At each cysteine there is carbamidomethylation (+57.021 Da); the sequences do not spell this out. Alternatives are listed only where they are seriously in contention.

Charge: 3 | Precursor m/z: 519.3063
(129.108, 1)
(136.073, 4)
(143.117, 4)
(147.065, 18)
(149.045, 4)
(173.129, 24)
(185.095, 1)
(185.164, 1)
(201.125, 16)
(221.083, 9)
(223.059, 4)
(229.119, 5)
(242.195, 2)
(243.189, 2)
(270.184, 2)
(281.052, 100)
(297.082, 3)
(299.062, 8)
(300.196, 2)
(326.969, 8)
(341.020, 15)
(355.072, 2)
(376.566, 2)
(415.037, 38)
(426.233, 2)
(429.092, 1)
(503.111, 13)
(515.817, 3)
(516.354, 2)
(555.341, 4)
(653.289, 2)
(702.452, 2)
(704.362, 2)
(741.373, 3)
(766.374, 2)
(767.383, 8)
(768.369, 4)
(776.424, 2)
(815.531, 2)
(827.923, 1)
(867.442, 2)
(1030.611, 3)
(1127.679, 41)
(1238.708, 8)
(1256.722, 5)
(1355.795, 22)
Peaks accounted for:
- 1127.68: y12
- 173.13: a2
- 1355.80: y14
- 201.13: b2
- 1238.71: y13-H2O
- 1256.72: y13
- 555.34: y12-H2O(2+)
- 741.37: b8
- 515.82: y11(2+)
- 1030.61: y11
- 702.45: y7
- 516.35: y5
- 815.53: y8
- 300.20: b3
- 426.23: internal-PSGAL
Candidate: SIVEPSGALSVAGLKK
How sure: 0.90
Theoretical neutral mass: 1554.8981 Da
Matched intensity: 34%
Bond coverage: 7 of 15
Neutral mass: 1554.897 Da
Order taken from the database: S1-I2, S6-A8, S10-V11, A12-K16

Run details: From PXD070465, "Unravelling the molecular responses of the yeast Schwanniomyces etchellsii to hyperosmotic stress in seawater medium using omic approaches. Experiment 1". Sample conditions: organism: Schwanniomyces etchellsii; strain: CECT 11406; material: yeast cells. Proteins were digested with trypsin. The instrument was TripleTOF 6600+.